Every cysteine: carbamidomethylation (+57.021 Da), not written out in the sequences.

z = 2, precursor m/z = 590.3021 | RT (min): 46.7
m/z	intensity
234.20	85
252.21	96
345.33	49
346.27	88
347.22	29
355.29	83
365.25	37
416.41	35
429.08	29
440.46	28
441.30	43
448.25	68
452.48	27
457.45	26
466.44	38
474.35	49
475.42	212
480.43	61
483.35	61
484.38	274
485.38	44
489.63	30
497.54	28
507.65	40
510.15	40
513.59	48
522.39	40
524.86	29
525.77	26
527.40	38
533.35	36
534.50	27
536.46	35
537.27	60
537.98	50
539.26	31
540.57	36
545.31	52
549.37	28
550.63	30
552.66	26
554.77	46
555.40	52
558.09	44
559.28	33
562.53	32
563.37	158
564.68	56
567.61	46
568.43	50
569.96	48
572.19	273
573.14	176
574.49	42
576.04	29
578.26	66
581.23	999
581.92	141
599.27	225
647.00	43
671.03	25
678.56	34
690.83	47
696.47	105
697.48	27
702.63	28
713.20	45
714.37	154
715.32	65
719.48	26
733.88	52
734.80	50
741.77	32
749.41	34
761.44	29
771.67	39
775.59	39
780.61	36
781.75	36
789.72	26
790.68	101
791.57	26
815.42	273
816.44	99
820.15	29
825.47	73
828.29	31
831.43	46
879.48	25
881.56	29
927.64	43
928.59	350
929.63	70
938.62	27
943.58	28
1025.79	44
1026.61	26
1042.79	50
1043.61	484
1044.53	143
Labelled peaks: 355.29 -> y(3) +LGR[Label:13C(6)15N(4)], 484.38 -> y(4) +E, 599.27 -> y(5) +D, 714.37 -> y(6) +D, 815.42 -> y(7) +T, 928.59 -> y(8) +L, 1043.61 -> y(9) +D, 252.21 -> b(2) +K[Label:13C(6)15N(2)]D, 365.25 -> b(3) +L, 696.47 -> b(6) +TDD, 825.47 -> b(7) +E, 234.20 -> b(2)-H2O, 448.25 -> b(4)-H2O, 563.37 -> b(5)-H2O, 581.23 -> parent-H2O(2+), 485.38 -> y(4) isotope, 697.48 -> b(6) isotope, 715.32 -> y(6) isotope, 816.44 -> y(7) isotope, 929.63 -> y(8) isotope, 1044.53 -> y(9) isotope
Assignment: K[Label:13C(6)15N(2)]DLTDDELGR[Label:13C(6)15N(4)], near certain, 99%
Elemental formula: C35[13C]12H80N8[15N]6O20
Theoretical neutral mass: 1178.5898 Da
Precursor mass error: -0.1 ppm
Bond coverage: 7 of 9
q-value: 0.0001
Organism: Staphylococcus aureus
Measured neutral mass: 1178.590 Da

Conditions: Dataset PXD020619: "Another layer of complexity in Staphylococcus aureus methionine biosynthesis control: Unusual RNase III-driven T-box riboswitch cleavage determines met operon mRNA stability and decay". The sample derives from Staphylococcus aureus subsp. aureus str. Newman. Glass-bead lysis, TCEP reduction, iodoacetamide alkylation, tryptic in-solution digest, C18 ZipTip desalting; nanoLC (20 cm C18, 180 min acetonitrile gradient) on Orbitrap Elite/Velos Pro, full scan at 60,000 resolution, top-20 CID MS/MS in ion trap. Proteins were subjected to digestion with trypsin. Acquired with CID fragmentation. Fragment m/z values are accurate only to about 0.5.